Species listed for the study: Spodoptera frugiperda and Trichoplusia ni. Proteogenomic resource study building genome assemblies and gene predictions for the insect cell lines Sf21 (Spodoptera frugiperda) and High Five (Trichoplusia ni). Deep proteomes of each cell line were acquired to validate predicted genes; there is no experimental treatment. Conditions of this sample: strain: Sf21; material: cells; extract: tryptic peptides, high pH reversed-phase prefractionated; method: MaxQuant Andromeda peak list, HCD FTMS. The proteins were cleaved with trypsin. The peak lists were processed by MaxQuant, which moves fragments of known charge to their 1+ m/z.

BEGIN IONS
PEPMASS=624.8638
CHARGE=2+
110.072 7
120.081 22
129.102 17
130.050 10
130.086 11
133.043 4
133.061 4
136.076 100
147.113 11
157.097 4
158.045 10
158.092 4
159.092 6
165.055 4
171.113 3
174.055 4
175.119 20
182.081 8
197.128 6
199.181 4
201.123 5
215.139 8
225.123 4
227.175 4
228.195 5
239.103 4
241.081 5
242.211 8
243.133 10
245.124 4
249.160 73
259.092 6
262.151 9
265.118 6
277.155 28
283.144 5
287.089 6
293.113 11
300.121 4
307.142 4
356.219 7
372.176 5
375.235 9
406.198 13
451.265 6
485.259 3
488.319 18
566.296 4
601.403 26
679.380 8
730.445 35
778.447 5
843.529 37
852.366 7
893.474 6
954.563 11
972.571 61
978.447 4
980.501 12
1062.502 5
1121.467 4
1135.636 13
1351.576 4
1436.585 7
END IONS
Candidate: LYELEILLSR
Conf.: 0.99
Chemical formula: C58H97N13O17 | Monoisotopic mass: 1247.7125 Da | Share of listed intensity explained: 68% | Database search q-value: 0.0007 | Neutral mass: 1247.713 Da | Residues whose order the peaks leave open: none
Peak annotations: y1 +R at 175.119 | y2 +S at 262.151 | y3 +L at 375.235 | y4 +L at 488.319 | y5 +I at 601.403 | y6 +E at 730.445 | y7 +L at 843.529 | y8 +E at 972.571 | y9 +Y at 1135.636 | b2 +LY at 277.155 | b3 +E at 406.198 | y1-NH3 at 158.092 | y2-NH3 at 245.124 | y8-H2O at 954.563 | a2 at 249.160 | internal IL-CO at 199.181 | internal LS at 201.123 | internal EL-CO at 215.139 | internal EL-H2O at 225.123 | internal IL at 227.175 | internal EL at 243.133 | internal YE-CO at 265.118 | internal YE at 293.113 | internal LEI at 356.219 | internal ELE at 372.176 | internal ELEI at 485.259 | imm. Y at 136.076